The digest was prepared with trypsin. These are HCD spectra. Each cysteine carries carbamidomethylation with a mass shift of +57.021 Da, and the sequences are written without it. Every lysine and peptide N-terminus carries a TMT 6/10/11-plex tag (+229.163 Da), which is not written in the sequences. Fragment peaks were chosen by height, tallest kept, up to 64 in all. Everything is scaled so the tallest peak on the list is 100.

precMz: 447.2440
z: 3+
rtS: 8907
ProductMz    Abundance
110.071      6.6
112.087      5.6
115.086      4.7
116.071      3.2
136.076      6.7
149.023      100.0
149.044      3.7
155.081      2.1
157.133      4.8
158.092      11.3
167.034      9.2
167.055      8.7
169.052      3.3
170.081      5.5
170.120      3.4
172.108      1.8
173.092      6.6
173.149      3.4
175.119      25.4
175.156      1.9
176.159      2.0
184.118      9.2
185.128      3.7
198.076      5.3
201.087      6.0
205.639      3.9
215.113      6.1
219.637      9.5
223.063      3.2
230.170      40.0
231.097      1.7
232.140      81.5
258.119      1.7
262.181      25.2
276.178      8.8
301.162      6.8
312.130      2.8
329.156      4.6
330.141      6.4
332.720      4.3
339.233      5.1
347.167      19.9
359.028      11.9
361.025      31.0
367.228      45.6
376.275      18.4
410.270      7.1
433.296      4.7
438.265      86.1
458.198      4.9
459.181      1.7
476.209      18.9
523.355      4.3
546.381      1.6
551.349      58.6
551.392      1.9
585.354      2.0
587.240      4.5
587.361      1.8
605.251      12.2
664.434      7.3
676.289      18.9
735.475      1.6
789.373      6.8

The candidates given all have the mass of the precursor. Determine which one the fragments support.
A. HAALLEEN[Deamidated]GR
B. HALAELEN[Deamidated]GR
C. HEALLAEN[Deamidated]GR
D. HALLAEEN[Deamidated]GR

D
Matched fragment ions of the b and y series: 10 for A, 11 for B, 6 for C and 16 for D.

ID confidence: confident
Matched peaks: 110.07 imm H | 112.09 imm R-NH3 | 157.13 int. AL-CO | 158.09 y1-NH3 | 173.09 int. AE-CO | 175.12 y1 | 184.12 b1²⁺ | 185.13 int. AL | 201.09 int. AE | 215.11 y2-NH3 | 219.64 b2²⁺ | 230.17 tag ion | 232.14 y2 | 276.18 b3²⁺ | 329.16 y3-H2O | 330.14 y3-NH3 | 332.72 b4²⁺ | 339.23 a1 | 347.17 y3 | 367.23 b1 | 410.27 a2 | 438.27 b2 | 458.20 y4-H2O | 459.18 y4-NH3 | 476.21 y4 | 523.36 a3 | 551.35 b3 | 587.24 y5-H2O | 605.25 y5 | 664.43 b4 | 676.29 y6 | 735.48 b5 | 789.37 y7